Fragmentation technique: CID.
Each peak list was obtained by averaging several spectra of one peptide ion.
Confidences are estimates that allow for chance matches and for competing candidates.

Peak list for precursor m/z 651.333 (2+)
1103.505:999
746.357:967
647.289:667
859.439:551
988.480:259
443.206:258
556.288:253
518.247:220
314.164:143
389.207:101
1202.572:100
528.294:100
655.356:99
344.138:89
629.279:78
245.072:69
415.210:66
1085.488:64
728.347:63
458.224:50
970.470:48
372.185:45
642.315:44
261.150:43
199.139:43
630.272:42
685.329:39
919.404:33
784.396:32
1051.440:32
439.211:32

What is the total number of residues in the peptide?
It contains 12 residues.

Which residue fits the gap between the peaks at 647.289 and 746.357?
Gap: 99.068 | Match: valine (V) | Residue mass: 99.068

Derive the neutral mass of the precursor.
1300.651 Da, which is the difference m/z − 1.00728 multiplied by 2.

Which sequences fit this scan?
VVDELVEEQGGK
How sure: 99%

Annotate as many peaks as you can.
{"261.150": "y3", "389.207": "y4", "518.247": "y5", "647.289": "y6", "746.357": "y7", "859.439": "y8", "988.480": "y9", "1103.505": "y10", "1202.572": "y11", "199.139": "b2", "314.164": "b3", "443.206": "b4", "556.288": "b5", "655.356": "b6", "784.396": "b7", "372.185": "y4-NH3", "629.279": "y6-H2O", "728.347": "y7-H2O", "970.470": "y9-H2O", "1085.488": "y10-H2O", "415.210": "a4", "528.294": "a5", "642.315": "precursor-H2O++", "245.072": "DE internal", "344.138": "VDE internal", "630.272": "y6-H2O 13C"}

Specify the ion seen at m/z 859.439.
Ion y8 is the peak at m/z 859.439: the last 8 residues (LVEEQGGK), charge 1+.

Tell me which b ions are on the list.
b2, b3, b4, b5, b6 and b7.

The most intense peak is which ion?
mz=1103.505; ion=y10; description=the last 10 residues (DELVEEQGGK), charge 1+